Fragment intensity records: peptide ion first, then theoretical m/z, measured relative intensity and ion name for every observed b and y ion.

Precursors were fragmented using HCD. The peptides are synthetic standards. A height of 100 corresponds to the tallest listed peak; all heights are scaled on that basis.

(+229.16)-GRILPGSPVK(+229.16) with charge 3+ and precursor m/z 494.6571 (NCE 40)
376.28 ... 100 y1
572.40 ... 78 y3
475.34 ... 55 y2
222.15 ... 50 b2^2
813.50 ... 35 y6
286.70 ... 26 y3^2
716.45 ... 23 y5
455.79 ... 17 b7^2
659.43 ... 17 y4
443.29 ... 16 b2
910.57 ... 14 b7
412.27 ... 13 b6^2
669.46 ... 11 b4
335.23 ... 10 b4^2
504.31 ... 10 b8^2
278.69 ... 9 b3^2
553.85 ... 8 b9^2
823.54 ... 8 b6
556.38 ... 7 b3
383.76 ... 5 b5^2
1106.69 ... 5 b9
926.59 ... 4 y7
330.22 ... 3 y4^2
407.26 ... 2 y6^2

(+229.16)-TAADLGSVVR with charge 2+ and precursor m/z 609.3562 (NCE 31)
630.39 ... 100 y6
588.32 ... 88 b4
175.12 ... 38 y1
845.46 ... 27 b7
887.49 ... 21 y9
1043.59 ... 20 b9
944.53 ... 18 b8
331.22 ... 15 b1
758.42 ... 11 b6
816.46 ... 10 y8
402.26 ... 9 b2
473.29 ... 7 b3
701.40 ... 7 b5
745.42 ... 7 y7
517.31 ... 4 y5
274.19 ... 2 y2
373.26 ... 2 y3
460.29 ... 2 y4

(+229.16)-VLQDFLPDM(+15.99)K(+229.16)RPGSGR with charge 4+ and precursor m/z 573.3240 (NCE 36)
685.41 ... 100 b4
832.48 ... 39 b5
378.55 ... 29 y8^3
535.96 ... 23 y12^3
329.24 ... 19 b1
442.32 ... 19 b2
673.36 ... 19 y10^2
473.25 ... 16 y5
945.56 ... 13 b6
1157.64 ... 13 b8
175.12 ... 10 y1
449.25 ... 10 y10^3
570.38 ... 10 b3
329.54 ... 6 y7^3
567.32 ... 6 y8^2
654.69 ... 6 y15^3
706.06 ... 3 b15^3

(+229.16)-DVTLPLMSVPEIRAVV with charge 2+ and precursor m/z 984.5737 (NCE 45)
345.20 ... 100 b1
545.31 ... 71 b3
444.27 ... 42 b2
658.40 ... 37 b4
557.38 ... 28 y5
1310.75 ... 20 y12
783.47 ... 12 y7
868.53 ... 12 b6
969.57 ... 5 y9
1100.61 ... 5 y10
1623.95 ... 5 y15
1524.88 ... 4 y14
999.57 ... 3 b7

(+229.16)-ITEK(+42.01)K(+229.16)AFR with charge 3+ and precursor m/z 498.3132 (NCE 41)
175.12 ... 100 y1
550.86 ... 70 b5^2
575.84 ... 45 y7^2
343.25 ... 44 b1
586.38 ... 43 b6^2
573.34 ... 29 b3
659.91 ... 28 b7^2
460.80 ... 27 y5^2
444.30 ... 19 b2
743.45 ... 17 b4
393.22 ... 16 y3
322.19 ... 12 y2
525.32 ... 8 y6^2
1150.68 ... 7 y7
750.48 ... 4 y4
1049.63 ... 4 y6
375.74 ... 3 y4^2
920.59 ... 3 y5
372.23 ... 2 b4^2

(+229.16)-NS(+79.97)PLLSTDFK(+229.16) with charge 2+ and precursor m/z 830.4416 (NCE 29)
523.34 ... 100 y2
1149.67 ... 96 y8
511.21 ... 78 b2
826.45 ... 43 y5
344.21 ... 34 b1
376.28 ... 27 y1
834.43 ... 22 b5
939.53 ... 15 y6
739.42 ... 14 y4
1137.54 ... 12 b8
638.37 ... 11 y3
721.35 ... 11 b4
1316.67 ... 2 y9

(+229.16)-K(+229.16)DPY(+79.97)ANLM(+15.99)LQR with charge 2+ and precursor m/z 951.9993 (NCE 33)
702.46 ... 100 b2
1201.54 ... 26 y9
587.43 ... 16 b1
175.12 ... 10 y1
416.26 ... 4 y3
303.18 ... 3 y2
1316.57 ... 3 y10
670.85 ... 2 b7^2
676.38 ... 2 y5
744.37 ... 2 b8^2
861.46 ... 2 y7
864.94 ... 2 b10^2
1227.62 ... 2 b6
1340.70 ... 2 b7
563.30 ... 1 y4
1728.88 ... 1 b10

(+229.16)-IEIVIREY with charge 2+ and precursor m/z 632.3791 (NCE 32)
684.45 ... 100 b4
477.32 ... 67 b6^2
921.50 ... 67 y7
585.38 ... 47 b3
541.84 ... 46 b7^2
792.46 ... 41 y6
472.30 ... 40 b2
797.53 ... 40 b5
343.25 ... 33 b1
679.38 ... 14 y5
182.08 ... 13 y1
580.31 ... 9 y4
467.22 ... 7 y3
311.12 ... 3 y2

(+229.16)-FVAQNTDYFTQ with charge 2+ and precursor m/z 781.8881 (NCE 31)
248.12 ... 100 y2
1005.52 ... 92 b7
147.08 ... 65 y1
1168.58 ... 44 b8
675.40 ... 37 b4
547.34 ... 32 b3
476.31 ... 29 b2
789.45 ... 18 b5
1315.65 ... 17 b9
377.24 ... 15 b1
890.49 ... 12 b6
395.19 ... 7 y3
1416.70 ... 4 b10
558.26 ... 2 y4